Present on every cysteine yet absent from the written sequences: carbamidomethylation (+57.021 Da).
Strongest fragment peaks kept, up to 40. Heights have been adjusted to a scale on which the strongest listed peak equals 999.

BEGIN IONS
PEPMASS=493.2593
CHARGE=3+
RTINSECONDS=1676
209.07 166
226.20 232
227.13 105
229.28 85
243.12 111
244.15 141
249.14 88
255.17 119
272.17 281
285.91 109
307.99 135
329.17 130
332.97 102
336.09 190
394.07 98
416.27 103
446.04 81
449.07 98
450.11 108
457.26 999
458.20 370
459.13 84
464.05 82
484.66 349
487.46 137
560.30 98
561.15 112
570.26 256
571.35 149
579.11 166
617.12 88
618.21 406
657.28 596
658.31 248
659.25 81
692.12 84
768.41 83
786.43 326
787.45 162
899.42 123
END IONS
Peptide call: DKN[Deamidated]GYLESLGKPR
Certainty: high
Lower-ranked matches: nothing close
Elemental formula: C64H104N18O22; Monoisotopic mass: 1476.7573 Da; Precursor mass error: -0.8 ppm; Matched intensity: 70%; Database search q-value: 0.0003; Protein: Flotillin-like protein FloT (floT, O32076); Position in protein: 191-203; Residues whose order the peaks leave open: D1-K2, G10-K11, P12-R13
Assigned peaks: {"y4++": 229.28, "b2": 244.15, "y2-NH3": 255.17, "y2": 272.17, "y5++": 285.91, "y6++": 329.17, "y7++": 394.07, "b4": 416.27, "y8++": 450.11, "y4": 457.26, "y4 M+1": 458.20, "prec-H2O+++": 487.46, "y10++": 560.30, "b5-H2O": 561.15, "y5": 570.26, "b5": 579.11, "y11++": 618.21, "y6": 657.28, "y6 M+1": 658.31, "b6": 692.12, "y7": 786.43, "y7 M+1": 787.45, "y8": 899.42}

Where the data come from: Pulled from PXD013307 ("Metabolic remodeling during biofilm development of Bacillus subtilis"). The sample was taken from Bacillus subtilis subsp. subtilis NCIB 3610 = ATCC 6051 = DSM 10. Sample conditions: strain: NCIB 3610; material: pellicle biofilm cells; time: 32 h. Proteins were cut into peptides with trypsin. The method of fragmentation was HCD. The fragment scans are low resolution (about ±0.5 m/z).